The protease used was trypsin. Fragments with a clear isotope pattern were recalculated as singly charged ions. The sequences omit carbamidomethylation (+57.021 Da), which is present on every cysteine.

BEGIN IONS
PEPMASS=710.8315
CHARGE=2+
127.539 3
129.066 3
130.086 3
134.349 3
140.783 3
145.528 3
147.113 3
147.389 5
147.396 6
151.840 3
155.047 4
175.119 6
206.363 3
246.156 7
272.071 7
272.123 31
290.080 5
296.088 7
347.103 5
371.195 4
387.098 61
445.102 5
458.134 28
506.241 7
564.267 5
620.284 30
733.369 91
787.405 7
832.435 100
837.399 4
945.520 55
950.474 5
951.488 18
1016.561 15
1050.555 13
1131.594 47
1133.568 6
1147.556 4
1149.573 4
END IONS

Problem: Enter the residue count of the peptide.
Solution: Residues: 12.

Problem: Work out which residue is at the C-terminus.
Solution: Arginine, i.e. R.

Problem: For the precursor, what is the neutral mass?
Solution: 1419.648 Da, i.e. (m/z − 1.00728) × 2.

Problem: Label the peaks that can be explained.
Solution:
  175.119 y1
  246.156 y2
  506.241 y4
  620.284 y5
  733.369 y6
  832.435 y7
  945.520 y8
  1016.561 y9
  1131.594 y10
  290.080 b2
  272.071 b2-H2O
  387.098 b3-H2O
  458.134 b4-H2O
  347.103 int(CDA)

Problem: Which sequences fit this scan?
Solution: ECDALVLNMEAR (confidence 99%)

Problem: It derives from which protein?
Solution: Vacuolar protein sorting-associated protein 13 (LOC113507727, A0A7E5X254, Trichoplusia ni), residues 1615 to 1626.